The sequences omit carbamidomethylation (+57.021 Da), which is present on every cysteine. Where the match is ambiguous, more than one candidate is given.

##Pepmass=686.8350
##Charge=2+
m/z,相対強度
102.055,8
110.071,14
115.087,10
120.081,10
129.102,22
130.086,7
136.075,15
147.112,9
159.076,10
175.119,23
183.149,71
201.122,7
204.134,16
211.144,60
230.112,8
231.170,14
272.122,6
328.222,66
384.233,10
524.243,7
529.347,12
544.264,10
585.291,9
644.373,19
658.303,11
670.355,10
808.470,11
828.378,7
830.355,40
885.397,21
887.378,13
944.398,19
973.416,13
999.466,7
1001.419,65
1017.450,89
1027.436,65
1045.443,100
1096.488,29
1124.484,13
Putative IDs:
1. RGGICNGDGGTPLV | secure, 99%
Taxon: Homo sapiens
Measured neutral mass: 1371.655 Da
What each peak is: {"231.17": "y2", "328.22": "y3", "384.23": "b4", "544.26": "b5", "658.30": "b6", "830.36": "b8", "887.38": "b9", "944.40": "b10", "1017.45": "a11", "1027.44": "b11-H2O", "1045.44": "b11", "1124.48": "b12-H2O"}

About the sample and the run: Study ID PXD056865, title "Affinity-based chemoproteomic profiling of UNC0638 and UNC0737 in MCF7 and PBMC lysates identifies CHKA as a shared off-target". Source organism: Homo sapiens. Sample details: strain: peripheral blood mononuclear cells; material: whole cell lysate; extract: affinity pull-down on immobilised UNC0965 (biotinylated UNC0638). Cleavage enzyme: trypsin. The peptides were measured on Q Exactive. Fragments with a clear isotope pattern were recalculated as singly charged ions.